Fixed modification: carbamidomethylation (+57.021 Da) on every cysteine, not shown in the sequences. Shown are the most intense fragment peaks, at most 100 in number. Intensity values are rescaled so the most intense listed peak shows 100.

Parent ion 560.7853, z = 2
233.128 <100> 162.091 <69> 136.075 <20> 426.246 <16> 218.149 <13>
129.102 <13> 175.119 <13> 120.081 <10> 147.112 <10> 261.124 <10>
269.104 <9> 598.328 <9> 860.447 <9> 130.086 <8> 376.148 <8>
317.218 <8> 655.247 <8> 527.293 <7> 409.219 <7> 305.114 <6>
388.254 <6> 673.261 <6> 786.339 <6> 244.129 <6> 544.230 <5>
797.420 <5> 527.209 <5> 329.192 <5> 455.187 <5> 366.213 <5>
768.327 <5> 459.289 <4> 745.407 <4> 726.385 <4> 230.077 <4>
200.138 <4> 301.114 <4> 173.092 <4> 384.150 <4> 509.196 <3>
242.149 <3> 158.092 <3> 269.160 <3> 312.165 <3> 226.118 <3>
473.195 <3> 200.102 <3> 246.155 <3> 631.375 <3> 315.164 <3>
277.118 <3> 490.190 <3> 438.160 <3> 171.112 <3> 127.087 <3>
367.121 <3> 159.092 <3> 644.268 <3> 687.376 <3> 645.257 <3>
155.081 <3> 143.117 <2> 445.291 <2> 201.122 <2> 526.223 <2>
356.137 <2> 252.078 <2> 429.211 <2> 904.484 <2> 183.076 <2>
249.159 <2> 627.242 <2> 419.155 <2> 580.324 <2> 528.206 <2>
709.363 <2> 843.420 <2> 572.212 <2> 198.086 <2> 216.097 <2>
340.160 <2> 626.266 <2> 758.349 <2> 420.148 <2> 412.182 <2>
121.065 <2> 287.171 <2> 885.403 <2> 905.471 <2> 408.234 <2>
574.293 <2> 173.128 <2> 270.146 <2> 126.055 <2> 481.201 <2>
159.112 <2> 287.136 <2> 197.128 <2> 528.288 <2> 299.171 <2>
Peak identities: no ion series assigned
Suggested sequence: none found

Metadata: The study's record names Candida albicans and Proteus mirabilis HI4320. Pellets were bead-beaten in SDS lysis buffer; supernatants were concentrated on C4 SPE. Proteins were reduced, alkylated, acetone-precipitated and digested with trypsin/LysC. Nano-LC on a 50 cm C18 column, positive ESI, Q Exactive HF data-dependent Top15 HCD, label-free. Proteolytic enzyme: trypsin. Measurements were performed with Q Exactive HF as the instrument.